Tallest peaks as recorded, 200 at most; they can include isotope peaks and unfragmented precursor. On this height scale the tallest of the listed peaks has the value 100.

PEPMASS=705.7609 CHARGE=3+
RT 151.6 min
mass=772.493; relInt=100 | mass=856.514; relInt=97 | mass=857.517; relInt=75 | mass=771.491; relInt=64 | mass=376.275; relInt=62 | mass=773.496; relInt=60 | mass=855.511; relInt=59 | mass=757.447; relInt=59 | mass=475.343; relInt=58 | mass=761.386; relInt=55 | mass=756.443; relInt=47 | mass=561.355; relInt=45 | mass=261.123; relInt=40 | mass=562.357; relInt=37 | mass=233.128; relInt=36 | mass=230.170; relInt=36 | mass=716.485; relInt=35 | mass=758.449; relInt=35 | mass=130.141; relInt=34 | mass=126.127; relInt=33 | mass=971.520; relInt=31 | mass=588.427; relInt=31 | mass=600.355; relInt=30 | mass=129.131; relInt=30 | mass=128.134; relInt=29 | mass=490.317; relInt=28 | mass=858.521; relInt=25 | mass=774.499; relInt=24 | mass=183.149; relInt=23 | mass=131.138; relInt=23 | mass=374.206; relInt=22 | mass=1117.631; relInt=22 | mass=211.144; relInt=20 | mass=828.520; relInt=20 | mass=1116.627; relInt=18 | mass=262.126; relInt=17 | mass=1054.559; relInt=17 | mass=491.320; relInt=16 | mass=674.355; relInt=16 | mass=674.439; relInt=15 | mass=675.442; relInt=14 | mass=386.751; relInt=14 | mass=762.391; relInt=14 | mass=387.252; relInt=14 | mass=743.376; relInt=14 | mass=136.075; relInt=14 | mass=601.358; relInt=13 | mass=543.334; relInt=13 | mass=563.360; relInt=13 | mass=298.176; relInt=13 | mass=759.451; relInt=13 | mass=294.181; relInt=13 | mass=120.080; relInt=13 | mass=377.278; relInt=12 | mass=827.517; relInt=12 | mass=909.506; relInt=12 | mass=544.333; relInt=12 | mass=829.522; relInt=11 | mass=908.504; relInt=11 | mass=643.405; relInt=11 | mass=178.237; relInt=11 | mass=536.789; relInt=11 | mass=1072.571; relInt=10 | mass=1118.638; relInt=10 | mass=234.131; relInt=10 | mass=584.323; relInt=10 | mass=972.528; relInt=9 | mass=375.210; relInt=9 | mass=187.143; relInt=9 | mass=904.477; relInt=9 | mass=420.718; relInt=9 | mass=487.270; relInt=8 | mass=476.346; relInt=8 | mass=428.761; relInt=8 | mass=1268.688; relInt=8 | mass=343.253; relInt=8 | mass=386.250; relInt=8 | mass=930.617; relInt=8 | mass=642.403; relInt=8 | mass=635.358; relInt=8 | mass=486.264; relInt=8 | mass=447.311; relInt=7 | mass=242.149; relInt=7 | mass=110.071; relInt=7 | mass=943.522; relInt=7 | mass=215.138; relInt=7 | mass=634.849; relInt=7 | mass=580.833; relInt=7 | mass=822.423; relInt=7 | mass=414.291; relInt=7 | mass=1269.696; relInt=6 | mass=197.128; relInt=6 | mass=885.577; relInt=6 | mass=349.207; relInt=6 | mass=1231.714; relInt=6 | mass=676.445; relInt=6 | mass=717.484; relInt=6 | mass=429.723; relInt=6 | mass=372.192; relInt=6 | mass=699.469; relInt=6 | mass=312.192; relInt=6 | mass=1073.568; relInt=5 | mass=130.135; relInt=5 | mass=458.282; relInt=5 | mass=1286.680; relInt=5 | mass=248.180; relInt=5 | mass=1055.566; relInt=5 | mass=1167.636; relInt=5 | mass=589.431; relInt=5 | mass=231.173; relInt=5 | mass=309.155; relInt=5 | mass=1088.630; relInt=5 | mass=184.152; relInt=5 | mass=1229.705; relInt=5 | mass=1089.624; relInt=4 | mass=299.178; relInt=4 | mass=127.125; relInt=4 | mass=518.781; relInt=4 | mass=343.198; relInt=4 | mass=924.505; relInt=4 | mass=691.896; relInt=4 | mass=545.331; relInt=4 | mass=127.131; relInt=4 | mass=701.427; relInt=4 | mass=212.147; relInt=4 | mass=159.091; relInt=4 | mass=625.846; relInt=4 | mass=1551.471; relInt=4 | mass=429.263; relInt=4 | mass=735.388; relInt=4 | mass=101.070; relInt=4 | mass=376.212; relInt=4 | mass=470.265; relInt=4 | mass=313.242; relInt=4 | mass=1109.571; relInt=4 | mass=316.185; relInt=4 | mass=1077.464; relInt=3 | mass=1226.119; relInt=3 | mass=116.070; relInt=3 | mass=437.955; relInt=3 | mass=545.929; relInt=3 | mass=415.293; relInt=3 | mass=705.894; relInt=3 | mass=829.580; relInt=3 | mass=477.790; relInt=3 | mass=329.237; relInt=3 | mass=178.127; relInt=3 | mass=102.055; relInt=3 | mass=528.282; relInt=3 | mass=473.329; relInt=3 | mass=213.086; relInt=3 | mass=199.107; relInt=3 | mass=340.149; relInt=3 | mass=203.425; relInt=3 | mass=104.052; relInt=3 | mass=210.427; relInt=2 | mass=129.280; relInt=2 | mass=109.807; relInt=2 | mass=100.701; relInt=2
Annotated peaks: [(376.275, "y1 +K[TMT6plex]"), (475.343, "y2 +V"), (588.427, "y3 +L"), (716.485, "y4 +Q"), (930.617, "y6 +TI"), (329.237, "b1 +[TMT6plex]-V"), (458.282, "b2 +E"), (674.355, "b4 +SE"), (761.386, "b5 +S"), (971.520, "b7 +PL"), (1072.571, "b8 +T"), (743.376, "b5-18"), (1054.559, "b8-18"), (1167.636, "b9-18"), (1268.688, "b10-18"), (943.522, "a7"), (294.181, "int(PLT-18)"), (298.176, "int(SPL)"), (312.192, "int(PLT)"), (316.185, "int(TLT)"), (343.198, "int(TIQ)"), (429.263, "int(LTLT)"), (101.070, "immonium Q"), (102.055, "immonium E"), (230.170, "intact tag"), (126.127, "tag reporter"), (127.125, "tag reporter"), (127.131, "tag reporter"), (128.134, "tag reporter"), (129.131, "tag reporter"), (130.135, "tag reporter"), (130.141, "tag reporter"), (131.138, "tag reporter"), (231.173, "intact tag isotope"), (299.178, "int(SPL) isotope"), (377.278, "y1 isotope"), (476.346, "y2 isotope"), (589.431, "y3 isotope"), (717.484, "y4 isotope"), (762.391, "b5 isotope"), (972.528, "b7 isotope"), (1055.566, "b8-18 isotope"), (1073.568, "b8 isotope"), (1269.696, "b10-18 isotope")]
Possible sequences: {"[TMT6plex]-VESESPLTLTIQLVK[TMT6plex]": "99%"}
Formula: C90[13C]8H169N19[15N]2O29
Monoisotopic mass: 2114.2604 Da
Mass error: +0.2 ppm
Intensity explained: 30%
Backbone bonds with an ion: 11 of 14
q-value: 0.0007
Protein match: Mitochondrial ribosomal protein S27 (MRPS27, A0ABI7Y8N7)
Species: Felis catus
Order taken from the database: S3-E4, P6-L7, T10-I11
Probably mixed in: [TMT6plex]-IAEVGGVPYLLPLANK[TMT6plex]/3 at m/z 704.77, with b2 414.291, y2 490.317, b3 543.334, y3 561.355, b4 642.403, y4 674.439, b6 756.443, y5 771.491, b7 855.511

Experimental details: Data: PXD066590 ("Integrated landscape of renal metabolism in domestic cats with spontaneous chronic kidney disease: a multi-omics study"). The sample originates from Felis catus. Sample details: material: kidney cortex. Digestion protease: trypsin. The peptides were measured on Orbitrap Fusion Lumos.